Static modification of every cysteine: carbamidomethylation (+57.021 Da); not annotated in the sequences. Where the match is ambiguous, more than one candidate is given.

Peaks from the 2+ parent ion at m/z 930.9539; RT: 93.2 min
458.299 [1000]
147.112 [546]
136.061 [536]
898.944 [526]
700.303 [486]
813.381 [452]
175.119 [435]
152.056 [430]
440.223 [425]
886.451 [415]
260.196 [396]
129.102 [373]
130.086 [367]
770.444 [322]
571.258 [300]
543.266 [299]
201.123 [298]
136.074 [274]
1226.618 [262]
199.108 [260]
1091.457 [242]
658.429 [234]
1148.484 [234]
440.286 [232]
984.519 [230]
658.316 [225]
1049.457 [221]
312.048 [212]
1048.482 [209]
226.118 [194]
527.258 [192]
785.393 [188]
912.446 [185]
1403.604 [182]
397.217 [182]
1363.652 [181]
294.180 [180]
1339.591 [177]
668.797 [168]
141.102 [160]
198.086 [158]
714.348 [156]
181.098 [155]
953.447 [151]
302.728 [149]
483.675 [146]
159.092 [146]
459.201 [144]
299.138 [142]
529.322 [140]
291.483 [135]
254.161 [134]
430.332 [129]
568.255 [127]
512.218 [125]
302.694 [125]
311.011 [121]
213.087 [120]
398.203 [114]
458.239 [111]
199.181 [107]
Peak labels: 129.102 y1-H2O, 130.086 y1-NH3, 147.112 y1, 260.196 y2, 440.286 y4-H2O, 458.299 y4, 543.266 a6, 571.258 b6, 700.303 b7, 714.348 y13^2+, 770.444 y8, 785.393 a8, 813.381 b8, 984.519 y10-CH4SO, 1091.457 b10, 1148.484 b11, 1403.604 b14
Suggested sequence: AFGSAHEIM[Oxidation]MGPSAPTLK
Conf.: weak
Could also be: AFGSAHEIMM[Oxidation]GPSAPTLK [weak]
Precursor neutral mass: 1859.893 Da

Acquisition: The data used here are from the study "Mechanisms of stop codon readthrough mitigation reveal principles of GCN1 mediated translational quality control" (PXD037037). The study's record names Caenorhabditis elegans and Homo sapiens. The proteins underwent trypsin digestion. Tandem mass spectra were obtained on Q Exactive HF by means of HCD fragmentation.